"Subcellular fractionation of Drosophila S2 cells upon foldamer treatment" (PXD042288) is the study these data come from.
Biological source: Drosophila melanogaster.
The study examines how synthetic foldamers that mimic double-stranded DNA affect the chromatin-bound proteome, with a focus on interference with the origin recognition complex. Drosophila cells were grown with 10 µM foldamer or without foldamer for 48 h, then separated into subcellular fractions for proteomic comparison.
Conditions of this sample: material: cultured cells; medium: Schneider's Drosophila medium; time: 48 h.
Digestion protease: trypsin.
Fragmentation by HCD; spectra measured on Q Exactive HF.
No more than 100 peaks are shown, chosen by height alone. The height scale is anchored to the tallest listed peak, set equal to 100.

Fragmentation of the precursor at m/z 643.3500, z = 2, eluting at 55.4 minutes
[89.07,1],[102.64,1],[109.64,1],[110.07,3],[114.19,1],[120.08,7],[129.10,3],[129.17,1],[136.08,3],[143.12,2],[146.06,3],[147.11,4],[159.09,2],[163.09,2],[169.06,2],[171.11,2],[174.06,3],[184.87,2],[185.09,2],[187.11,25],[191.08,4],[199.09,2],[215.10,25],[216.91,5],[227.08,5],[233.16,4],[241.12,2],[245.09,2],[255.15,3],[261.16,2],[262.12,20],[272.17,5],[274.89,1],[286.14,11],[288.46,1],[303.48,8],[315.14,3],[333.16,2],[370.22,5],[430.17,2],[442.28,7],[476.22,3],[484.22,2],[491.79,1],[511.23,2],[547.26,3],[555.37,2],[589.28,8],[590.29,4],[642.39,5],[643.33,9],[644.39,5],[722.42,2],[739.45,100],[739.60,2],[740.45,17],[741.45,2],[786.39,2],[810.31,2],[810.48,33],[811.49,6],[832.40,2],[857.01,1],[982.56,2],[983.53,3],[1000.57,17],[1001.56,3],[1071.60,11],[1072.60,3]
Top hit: DVAW(kyn)APSIGLPR, very likely
Elemental formula: C58H92N16O17
Intensity explained: 71%
Bonds covered: 7 of 11
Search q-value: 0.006
Protein match: Protein SEC13 homolog (Sec13, Q9V3J4)
Residues: 217-228
Precursor neutral mass: 1284.685 Da
Peaks accounted for:
- 143.12: internal-VA-28
- 159.09: imm W
- 171.11: internal-VA
- 185.09: internal-PS
- 187.11: a_2
- 215.10: b_2
- 255.15: y_2-17
- 262.12: internal-AW(kyn)
- 272.17: y_2
- 286.14: b_3
- 333.16: internal-AW(kyn)A
- 370.22: y_7^2
- 442.28: y_4
- 476.22: b_4
- 547.26: b_5
- 555.37: y_5
- 722.42: y_7-17
- 739.45: y_7
- 740.45: y_7 13C
- 741.45: y_7 13C2
- 810.48: y_8
- 811.49: y_8 13C
- 982.56: y_9-18
- 983.53: y_9-17
- 1000.57: y_9
- 1001.56: y_9 13C
- 1071.60: y_10
- 1072.60: y_10 13C